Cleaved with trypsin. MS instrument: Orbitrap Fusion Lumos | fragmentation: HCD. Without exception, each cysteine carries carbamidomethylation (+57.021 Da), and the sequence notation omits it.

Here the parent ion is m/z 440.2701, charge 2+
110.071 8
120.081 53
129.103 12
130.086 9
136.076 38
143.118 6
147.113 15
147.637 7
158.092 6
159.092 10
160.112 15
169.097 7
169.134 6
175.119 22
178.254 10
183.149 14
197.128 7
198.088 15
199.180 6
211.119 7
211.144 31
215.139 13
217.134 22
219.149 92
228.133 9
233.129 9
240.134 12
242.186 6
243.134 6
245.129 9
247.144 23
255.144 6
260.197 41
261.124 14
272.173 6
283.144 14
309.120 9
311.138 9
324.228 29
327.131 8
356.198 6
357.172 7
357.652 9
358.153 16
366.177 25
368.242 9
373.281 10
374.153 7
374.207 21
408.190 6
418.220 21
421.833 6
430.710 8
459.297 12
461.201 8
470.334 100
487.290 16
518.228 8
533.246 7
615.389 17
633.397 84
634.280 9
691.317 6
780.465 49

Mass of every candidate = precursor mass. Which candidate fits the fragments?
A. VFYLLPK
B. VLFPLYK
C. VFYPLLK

Candidate C.

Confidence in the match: 0.99
Fragment assignments: immonium F 120.081 | y1-H2O 129.103 | y1-NH3 130.086 | immonium Y 136.076 | y1 147.113 | int PL-CO 183.149 | int PL 211.144 | a2 219.149 | int YP-CO 233.129 | y2-H2O 242.186 | b2 247.144 | y2 260.197 | int YP 261.124 | int FY-CO 283.144 | int FY 311.138 | int PLL 324.228 | y3 373.281 | int YPL 374.207 | int FYP 408.190 | y4 470.334 | int YPLL 487.290 | y5 633.397 | y6 780.465